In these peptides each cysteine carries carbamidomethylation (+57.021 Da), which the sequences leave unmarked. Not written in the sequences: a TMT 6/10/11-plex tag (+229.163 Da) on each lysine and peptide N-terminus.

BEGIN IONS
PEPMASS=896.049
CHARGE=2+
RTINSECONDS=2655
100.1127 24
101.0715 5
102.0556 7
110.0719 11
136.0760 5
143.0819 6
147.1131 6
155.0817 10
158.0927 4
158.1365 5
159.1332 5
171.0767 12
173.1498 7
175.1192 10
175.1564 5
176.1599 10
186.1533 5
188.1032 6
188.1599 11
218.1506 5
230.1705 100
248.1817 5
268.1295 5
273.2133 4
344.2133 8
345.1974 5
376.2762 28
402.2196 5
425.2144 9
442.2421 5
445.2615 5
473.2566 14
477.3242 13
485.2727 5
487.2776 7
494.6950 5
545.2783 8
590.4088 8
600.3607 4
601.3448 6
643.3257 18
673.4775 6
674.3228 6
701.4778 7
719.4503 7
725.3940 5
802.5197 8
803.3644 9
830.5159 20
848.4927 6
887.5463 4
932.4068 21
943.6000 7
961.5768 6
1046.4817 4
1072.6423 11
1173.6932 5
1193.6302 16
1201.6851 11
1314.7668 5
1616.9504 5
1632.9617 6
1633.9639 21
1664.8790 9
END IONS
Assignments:
mz,ion
376.2762,y1
477.3242,y2
590.4088,y3
719.4503,y4
848.4927,y5
961.5768,y6
344.2133,b1
701.4778,b2
830.5159,b3
943.6000,b4
1072.6423,b5
1201.6851,b6
601.3448,b6^2
1314.7668,b7
673.4775,a2
802.5197,a3
1173.6932,a6
102.0556,imm(E)
230.1705,cleaved tag
Proposed peptides:
- NKEIEELTK [near certain, 99%]
Chemical formula: C71[13C]12H142N15[15N]3O24; Theoretical neutral mass: 1790.0758 Da; Organism: Mus musculus; Stretches of unproven order: none

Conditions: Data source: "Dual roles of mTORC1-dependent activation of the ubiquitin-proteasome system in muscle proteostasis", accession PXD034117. Species of origin: Mus musculus. Experimental condition: material: skeletal muscle. Digestion: trypsin. The mass spectrometer used for acquisition was Q Exactive HF.